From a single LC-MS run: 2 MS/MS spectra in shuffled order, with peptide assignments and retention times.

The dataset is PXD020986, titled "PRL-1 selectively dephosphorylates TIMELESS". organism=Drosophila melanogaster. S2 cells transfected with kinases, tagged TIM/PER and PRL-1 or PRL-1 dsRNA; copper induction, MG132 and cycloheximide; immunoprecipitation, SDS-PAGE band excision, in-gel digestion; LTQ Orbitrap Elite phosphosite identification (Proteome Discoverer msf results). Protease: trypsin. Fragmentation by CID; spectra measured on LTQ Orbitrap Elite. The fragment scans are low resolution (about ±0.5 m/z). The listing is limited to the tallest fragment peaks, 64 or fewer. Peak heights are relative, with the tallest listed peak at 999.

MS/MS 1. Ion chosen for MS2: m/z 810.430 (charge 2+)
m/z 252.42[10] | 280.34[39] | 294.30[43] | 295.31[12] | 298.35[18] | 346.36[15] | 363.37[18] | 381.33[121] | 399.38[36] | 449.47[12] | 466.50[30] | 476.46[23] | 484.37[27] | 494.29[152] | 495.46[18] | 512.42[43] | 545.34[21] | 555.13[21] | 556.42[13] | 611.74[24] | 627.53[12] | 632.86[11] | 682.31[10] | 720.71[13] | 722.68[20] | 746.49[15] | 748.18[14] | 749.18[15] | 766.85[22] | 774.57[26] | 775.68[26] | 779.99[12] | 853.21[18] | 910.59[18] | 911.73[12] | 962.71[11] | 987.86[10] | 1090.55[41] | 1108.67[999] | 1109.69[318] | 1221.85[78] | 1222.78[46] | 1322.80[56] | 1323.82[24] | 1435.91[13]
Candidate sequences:
* SPLTIPTTSLTEMTK	very strong
Fragment ions: 1108.67 -> y10, 1109.69 -> y10 M+1, 494.29 -> b5-H2O, 381.33 -> b4-H2O, 1221.85 -> y11, 1322.80 -> y12, 1222.78 -> y11 M+1, 512.42 -> b5, 1090.55 -> y10-H2O, 280.34 -> b3-H2O, 399.38 -> b4, 484.37 -> a5, 611.74 -> y11++, 1323.82 -> y12 M+1, 555.13 -> y10++, 298.35 -> b3, 495.46 -> b5-H2O M+1
Retention time: 64.2 min

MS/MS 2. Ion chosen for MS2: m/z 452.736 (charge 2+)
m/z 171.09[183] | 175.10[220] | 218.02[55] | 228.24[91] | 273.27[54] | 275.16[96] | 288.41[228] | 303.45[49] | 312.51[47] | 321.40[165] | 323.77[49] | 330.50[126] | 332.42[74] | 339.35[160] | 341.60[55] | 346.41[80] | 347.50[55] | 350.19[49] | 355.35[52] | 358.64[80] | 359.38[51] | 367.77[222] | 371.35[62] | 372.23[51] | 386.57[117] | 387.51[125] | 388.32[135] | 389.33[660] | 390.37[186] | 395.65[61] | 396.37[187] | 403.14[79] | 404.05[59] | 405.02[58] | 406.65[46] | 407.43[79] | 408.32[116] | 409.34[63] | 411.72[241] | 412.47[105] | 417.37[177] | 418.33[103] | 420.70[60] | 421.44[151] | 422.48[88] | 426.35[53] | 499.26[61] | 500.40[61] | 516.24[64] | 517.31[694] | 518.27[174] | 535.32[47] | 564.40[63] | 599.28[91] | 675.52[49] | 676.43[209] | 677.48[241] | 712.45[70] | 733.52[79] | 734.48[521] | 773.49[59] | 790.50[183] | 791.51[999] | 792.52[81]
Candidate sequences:
* LGGC[+57.0215]QTIR	very strong
Fragment ions: 791.51 -> y7, 517.31 -> y4, 389.33 -> y3, 734.48 -> y6, 677.48 -> y5, 288.41 -> y2, 367.77 -> y6++, 175.10 -> y1, 396.37 -> y7++, 390.37 -> y3 M+1, 171.09 -> b2, 518.27 -> y4 M+1, 339.35 -> y5++, 388.32 -> b4, 599.28 -> b6-H2O, 228.24 -> b3, 792.52 -> y7 M+1, 712.45 -> b7-H2O, 516.24 -> b5, 371.35 -> y3-H2O, 499.26 -> b5-NH3, 773.49 -> y7-H2O
Retention time: 25.7 min